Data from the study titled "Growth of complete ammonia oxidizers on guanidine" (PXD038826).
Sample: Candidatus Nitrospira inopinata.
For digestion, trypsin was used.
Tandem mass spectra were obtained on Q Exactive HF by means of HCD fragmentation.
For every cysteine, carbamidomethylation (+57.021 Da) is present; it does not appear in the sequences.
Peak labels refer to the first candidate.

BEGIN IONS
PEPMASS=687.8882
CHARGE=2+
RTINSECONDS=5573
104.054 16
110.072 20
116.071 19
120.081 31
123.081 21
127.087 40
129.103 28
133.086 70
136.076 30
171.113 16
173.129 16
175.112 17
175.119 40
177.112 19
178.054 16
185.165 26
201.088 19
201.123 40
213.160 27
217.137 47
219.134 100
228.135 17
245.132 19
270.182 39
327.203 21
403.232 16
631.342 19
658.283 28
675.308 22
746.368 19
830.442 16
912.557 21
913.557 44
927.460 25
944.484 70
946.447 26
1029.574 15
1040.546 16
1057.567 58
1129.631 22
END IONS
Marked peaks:
- 120.081: immonium F
- 171.113: b2
- 201.123: y2-H2O
- 219.134: y2
- 228.135: IGG internal
- 270.182: b3
- 327.203: NLV internal
- 830.442: b9
- 927.460: b10-NH3
- 944.484: b10
- 1029.574: a11
- 1040.546: b11-NH3
- 1057.567: b11
Match: LGVIGGAFDNLVLS, 0.90
Mods: none | Formula: C63H103N15O19 | Calculated mass: 1373.7555 Da | Precursor error: +4.6 ppm | Backbone bonds with an ion: 6 of 13 | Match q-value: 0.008